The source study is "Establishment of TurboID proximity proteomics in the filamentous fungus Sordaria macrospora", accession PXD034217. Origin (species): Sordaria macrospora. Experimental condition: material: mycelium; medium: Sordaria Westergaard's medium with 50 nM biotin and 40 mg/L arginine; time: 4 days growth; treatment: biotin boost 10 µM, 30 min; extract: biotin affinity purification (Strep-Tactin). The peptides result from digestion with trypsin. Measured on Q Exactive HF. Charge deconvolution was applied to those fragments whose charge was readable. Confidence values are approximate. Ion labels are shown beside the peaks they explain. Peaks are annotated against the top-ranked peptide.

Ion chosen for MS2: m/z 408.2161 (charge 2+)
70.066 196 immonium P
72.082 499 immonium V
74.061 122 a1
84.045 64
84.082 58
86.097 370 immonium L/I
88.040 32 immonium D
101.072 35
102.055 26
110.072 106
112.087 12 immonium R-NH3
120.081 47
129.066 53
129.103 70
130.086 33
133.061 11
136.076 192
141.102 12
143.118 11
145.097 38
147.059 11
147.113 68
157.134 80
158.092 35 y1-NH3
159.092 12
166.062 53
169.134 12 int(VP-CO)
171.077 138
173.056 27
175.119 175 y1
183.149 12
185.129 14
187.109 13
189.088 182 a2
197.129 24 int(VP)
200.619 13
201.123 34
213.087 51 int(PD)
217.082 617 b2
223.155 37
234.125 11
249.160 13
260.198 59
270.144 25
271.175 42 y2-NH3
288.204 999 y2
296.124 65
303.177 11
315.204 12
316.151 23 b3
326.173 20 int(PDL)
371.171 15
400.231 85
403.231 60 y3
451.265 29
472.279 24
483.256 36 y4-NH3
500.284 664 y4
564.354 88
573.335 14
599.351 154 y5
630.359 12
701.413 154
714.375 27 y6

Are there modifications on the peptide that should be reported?
No, none to report.

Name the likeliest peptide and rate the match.
TDVPDLR (prob. 99%)

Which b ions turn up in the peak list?
b2 and b3.

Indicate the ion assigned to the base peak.
The signal at m/z 288.204 is annotated y2: the last 2 residues (LR), charge 1+.